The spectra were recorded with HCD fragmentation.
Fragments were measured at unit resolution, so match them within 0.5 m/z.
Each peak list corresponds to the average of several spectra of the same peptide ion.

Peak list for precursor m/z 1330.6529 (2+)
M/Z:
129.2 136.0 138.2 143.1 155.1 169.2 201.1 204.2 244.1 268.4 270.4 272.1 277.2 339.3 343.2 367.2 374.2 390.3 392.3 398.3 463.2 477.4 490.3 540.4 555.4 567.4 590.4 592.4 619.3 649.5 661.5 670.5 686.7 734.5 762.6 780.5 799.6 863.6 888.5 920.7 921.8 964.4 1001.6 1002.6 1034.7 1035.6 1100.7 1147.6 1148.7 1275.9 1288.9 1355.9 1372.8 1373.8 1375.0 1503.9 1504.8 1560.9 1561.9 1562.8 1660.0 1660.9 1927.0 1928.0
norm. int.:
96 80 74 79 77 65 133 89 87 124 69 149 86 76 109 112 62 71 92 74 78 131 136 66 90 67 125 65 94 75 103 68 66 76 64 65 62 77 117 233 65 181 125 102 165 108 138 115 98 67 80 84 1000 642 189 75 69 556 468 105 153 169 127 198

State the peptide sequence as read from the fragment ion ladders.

From precursor m/z 1330.6529 and charge 2+, the neutral mass comes to 2659.291 Da.

With water plus a proton (19.018) as the starting point, the y ladder from the C-terminus reads:
y? 390.3: +371.3 = residues not identified by this step
y? 477.4: +87.1 = S
y? 590.4: +113.0 = L/I
y? 661.5: +71.1 = A
y? 762.6: +101.1 = T
y? 863.6: +101.0 = T
y? 920.7: +57.1 = G
y? 1034.7: +114.0 = N
y? 1147.6: +112.9 = L/I
y? 1275.9: +128.3 = K/Q
y? 1372.8: +96.9 = P
y? 1503.9: +131.1 = M
y? 1560.9: +57.0 = G
y? 1660.0: +99.1 = V
y? 1927.0: +267.0 = residues not identified by this step
MH+ minus the last y ion: 733.3 = residues not identified by this step

Here is the b series, read from the N-terminus and starting from a proton (1.007):
b2 143.1: +142.1 = a mass that would fit A + A
b3 272.1: +129.0 = E
b4 343.2: +71.1 = A
b5 490.3: +147.1 = F
b6 619.3: +129.0 = E
b7 734.5: +115.2 = D
b9 888.5: +154.0 = tentatively G + P, order unknown
b10 1001.6: +113.1 = L/I
b11 1100.7: +99.1 = V
b13 1288.9: +188.2 = tentatively G + M, or S + T, order unknown

Reading, N- to C-terminus: <142.1>EAFED<154.0>LVGMP(K/Q)LNGTTALS<371.3> (unresolved stretches are given as masses). L stands for leucine or isoleucine, which have the same mass.

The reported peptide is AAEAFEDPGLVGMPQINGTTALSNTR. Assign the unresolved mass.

AA weighs 142.074, for the gap of 142.1.
PG weighs 154.074, for the gap of 154.0.
NTR weighs 371.192, for the gap of 371.3.
The whole peptide comes to 2659.291 Da, against 2659.291 measured.

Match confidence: very high, 99%
Peak labels: 390.3 is y3, 477.4 is y4, 590.4 is y5, 661.5 is y6, 762.6 is y7, 863.6 is y8, 920.7 is y9, 1034.7 is y10, 1147.6 is y11, 1275.9 is y12, 1372.8 is y13, 1503.9 is y14, 1560.9 is y15, 1660.0 is y16, 1927.0 is y19, 964.4 is y19^2+, 143.1 is b2, 272.1 is b3, 343.2 is b4, 490.3 is b5, 619.3 is b6, 734.5 is b7, 888.5 is b9, 1001.6 is b10, 1100.7 is b11, 1288.9 is b13, 1355.9 is y13-NH3, 244.1 is a3, 921.8 is y9 isotope, 1002.6 is b10 isotope, 1035.6 is y10 isotope, 1148.7 is y11 isotope, 1373.8 is y13 isotope, 1504.8 is y14 isotope, 1561.9 is y15 isotope, 1660.9 is y16 isotope